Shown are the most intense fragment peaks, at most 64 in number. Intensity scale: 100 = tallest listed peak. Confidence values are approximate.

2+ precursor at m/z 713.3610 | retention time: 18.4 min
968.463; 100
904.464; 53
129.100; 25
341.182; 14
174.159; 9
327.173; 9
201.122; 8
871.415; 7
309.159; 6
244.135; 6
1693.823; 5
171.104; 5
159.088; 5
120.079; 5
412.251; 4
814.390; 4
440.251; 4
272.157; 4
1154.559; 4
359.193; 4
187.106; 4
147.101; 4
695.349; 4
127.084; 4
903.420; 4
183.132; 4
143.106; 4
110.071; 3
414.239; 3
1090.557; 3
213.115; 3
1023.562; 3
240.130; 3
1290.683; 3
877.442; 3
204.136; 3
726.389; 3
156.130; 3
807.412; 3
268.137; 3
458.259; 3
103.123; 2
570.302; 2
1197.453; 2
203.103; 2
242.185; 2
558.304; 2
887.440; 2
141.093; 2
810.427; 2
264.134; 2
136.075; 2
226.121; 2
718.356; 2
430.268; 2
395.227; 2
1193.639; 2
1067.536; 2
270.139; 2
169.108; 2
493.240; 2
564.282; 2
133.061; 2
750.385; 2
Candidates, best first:
1. TGISVPGPM[+15.9949]GPSGPR (85%)
2. TGISVPGP[+15.9949]MGPSGPR (15%)
Chemical formula: C60H100N18O20S
Bond coverage: 7 of 14
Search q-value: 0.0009
Neutral mass: 1424.707 Da
Specificity: one end was not made by the enzyme
Order not fixed by the main ion series: T1-I3, P8-M9, G10-G13, P14-R15
Interpreted peaks under the best match: 272.16: b3 | 341.18: b4-H2O | 359.19: b4 | 430.27: a5 | 440.25: b5-H2O | 458.26: b5 | 570.30: y6 | 807.41: y9-CH4SO | 814.39: y8 | 871.42: y9 | 904.46: y10-CH4SO | 968.46: y10 | 1067.54: y11 | 1090.56: b13-CH4SO | 1154.56: b13

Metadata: The peptides result from digestion with trypsin.